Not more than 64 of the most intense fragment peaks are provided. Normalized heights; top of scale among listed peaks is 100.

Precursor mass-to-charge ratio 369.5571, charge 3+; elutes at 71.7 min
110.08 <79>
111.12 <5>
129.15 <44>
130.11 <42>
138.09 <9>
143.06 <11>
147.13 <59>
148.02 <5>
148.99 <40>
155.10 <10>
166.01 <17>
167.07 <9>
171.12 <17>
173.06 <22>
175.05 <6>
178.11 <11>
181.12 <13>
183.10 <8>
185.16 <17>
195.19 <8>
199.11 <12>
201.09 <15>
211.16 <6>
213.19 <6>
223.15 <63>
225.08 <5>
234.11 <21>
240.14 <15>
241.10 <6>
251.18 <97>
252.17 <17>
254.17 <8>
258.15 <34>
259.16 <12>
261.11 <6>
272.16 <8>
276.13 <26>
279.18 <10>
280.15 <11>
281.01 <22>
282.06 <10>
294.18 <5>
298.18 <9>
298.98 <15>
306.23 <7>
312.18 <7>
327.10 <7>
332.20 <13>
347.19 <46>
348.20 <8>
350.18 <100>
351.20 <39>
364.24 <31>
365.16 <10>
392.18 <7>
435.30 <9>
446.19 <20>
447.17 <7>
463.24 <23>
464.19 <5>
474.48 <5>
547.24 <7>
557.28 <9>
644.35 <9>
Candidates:
#1 VLHLPTVAEK - secure, 99%
PTMs: none
Molecular formula: C51H87N13O14
Calculated monoisotopic mass: 1105.6495 Da
Error: -0.1 ppm
Share of listed intensity explained: 39%
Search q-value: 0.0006
Protein: Phosphoribosylformylglycinamidine synthase (purL, Q8XA46)
Position in protein: 640-649
Measured neutral mass: 1105.649 Da
Fragment assignments: {"350.18": "b3", "110.08": "imm(H)", "147.13": "y1", "347.19": "y3", "129.15": "y1-H2O", "276.13": "y2", "463.24": "b4", "446.19": "y4", "185.16": "a2", "332.20": "b3-H2O", "644.35": "y6", "435.30": "a4", "195.19": "b2-H2O", "447.17": "y4 13C", "547.24": "y5", "213.19": "b2", "464.19": "b4 13C"}

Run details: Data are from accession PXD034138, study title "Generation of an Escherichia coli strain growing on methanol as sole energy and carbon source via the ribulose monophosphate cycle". Derived from Escherichia coli. Sample details: material: cells. The protease here was trypsin. Instrument | Orbitrap Fusion Lumos. Fragments were measured at unit resolution, so match them within 0.5 m/z.